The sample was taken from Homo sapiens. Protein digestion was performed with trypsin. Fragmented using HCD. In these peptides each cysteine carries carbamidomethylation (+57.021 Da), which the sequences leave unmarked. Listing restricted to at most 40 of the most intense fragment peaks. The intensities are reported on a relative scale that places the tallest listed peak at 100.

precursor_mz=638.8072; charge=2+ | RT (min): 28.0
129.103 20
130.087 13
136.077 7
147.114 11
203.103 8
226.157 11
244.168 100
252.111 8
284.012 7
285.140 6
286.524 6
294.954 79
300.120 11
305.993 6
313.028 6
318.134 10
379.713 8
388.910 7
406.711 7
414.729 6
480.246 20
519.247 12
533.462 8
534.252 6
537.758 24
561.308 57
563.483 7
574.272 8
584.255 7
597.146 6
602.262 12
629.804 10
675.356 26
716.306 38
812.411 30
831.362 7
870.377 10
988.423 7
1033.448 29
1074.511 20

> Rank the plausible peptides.
TTDFHNPGYPK, probability 0.99

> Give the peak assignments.
y1-H2O 129.103
y1-NH3 130.087
imm. Y 136.077
y1 147.114
b2 203.103
y2-H2O 226.157
y2 244.168
int. HN 252.111
int. FH 285.140
b3-H2O 300.120
b3 318.134
y7^2 406.711
y8^2 480.246
y9^2 537.758
y5 561.308
b5-H2O 584.255
b5 602.262
precursor-H2O^2 629.804
y6 675.356
b6 716.306
y7 812.411
b8 870.377
b9 1033.448
y9 1074.511

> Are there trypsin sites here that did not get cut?
It has none.

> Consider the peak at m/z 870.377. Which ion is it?
The m/z 870.377 peak is b8, meaning the first 8 residues (TTDFHNPG), charge 1+.